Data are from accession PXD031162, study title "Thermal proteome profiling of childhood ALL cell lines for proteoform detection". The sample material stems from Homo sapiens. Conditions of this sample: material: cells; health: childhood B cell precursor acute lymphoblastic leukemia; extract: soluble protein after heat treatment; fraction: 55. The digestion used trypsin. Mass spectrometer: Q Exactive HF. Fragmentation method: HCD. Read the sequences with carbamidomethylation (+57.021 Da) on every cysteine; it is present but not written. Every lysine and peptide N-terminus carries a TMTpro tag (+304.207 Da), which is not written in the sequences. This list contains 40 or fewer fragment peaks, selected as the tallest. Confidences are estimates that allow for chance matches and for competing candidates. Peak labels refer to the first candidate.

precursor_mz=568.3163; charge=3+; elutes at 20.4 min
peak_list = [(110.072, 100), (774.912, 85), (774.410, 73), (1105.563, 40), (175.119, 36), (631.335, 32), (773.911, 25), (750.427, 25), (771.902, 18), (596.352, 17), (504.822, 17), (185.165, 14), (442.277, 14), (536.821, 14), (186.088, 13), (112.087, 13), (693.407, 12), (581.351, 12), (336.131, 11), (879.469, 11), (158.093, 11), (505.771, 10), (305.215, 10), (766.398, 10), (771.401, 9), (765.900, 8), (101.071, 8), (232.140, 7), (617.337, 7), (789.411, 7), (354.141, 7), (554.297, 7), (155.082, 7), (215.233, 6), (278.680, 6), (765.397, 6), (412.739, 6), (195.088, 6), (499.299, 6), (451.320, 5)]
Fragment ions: {"y1 +R": 175.119, "y2 +G": 232.140, "y5 +GPL": 499.299, "y6 +P": 596.352, "y7 +P": 693.407, "y8 +G": 750.427, "y9 +E": 879.469, "y11 +PE": 1105.563, "b1 +H": 442.277, "b4^2 +RPE": 412.739, "b6^2 +EG": 505.771, "b7^2 +P": 554.297, "b9^2 +PG": 631.335, "y1-17": 158.093, "b2-17": 581.351, "internal GP": 155.082, "immonium H": 110.072, "immonium R-17": 112.087, "cleaved tag": 305.215}
Sequences that fit:
* HRPEEGPPGPLGR (99%)
Calculated monoisotopic mass: 1701.9235 Da
Explained intensity: 51%
Backbone bonds with an ion: 10 of 12
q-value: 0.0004
Protein's organism: Homo sapiens
Order not shown by the fragments: P3-E4, P10-L11